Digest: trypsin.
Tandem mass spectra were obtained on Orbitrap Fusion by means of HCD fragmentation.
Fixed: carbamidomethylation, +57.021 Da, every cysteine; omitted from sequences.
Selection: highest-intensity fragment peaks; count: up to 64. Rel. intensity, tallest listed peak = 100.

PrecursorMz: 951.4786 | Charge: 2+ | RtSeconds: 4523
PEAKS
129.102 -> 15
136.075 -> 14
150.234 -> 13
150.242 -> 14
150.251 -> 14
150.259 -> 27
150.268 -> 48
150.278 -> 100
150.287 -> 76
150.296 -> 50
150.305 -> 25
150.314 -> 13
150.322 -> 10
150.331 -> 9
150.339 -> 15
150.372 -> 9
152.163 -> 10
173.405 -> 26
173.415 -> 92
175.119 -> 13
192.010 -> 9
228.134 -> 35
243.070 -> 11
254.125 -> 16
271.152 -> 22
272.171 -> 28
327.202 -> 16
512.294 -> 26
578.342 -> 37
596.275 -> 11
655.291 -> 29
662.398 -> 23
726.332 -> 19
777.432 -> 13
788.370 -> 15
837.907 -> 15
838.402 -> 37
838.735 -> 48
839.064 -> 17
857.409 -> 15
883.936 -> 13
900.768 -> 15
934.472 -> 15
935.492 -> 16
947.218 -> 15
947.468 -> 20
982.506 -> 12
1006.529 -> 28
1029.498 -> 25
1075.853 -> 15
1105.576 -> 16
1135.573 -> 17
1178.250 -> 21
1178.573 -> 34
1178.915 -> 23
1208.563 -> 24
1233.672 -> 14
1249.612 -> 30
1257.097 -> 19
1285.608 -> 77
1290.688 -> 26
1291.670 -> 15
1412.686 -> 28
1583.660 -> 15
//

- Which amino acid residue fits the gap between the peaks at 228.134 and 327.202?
  Taking the difference yields 99.068, in agreement with valine (V), residue mass 99.068.

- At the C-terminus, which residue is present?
  Arginine, written R.

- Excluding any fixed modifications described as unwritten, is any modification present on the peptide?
  Yes, it bears deamidation on N11.

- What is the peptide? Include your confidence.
  - INVYYNEATGN[+0.9840]KYVPR [0.98]

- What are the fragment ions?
  175.12  y1
272.17  y2
662.40  y5
935.49  y8
1006.53  y9
1135.57  y10
1249.61  y11
1412.69  y12
788.37  y13++
837.91  y14++
228.13  b2
327.20  b3
136.08  immonium Y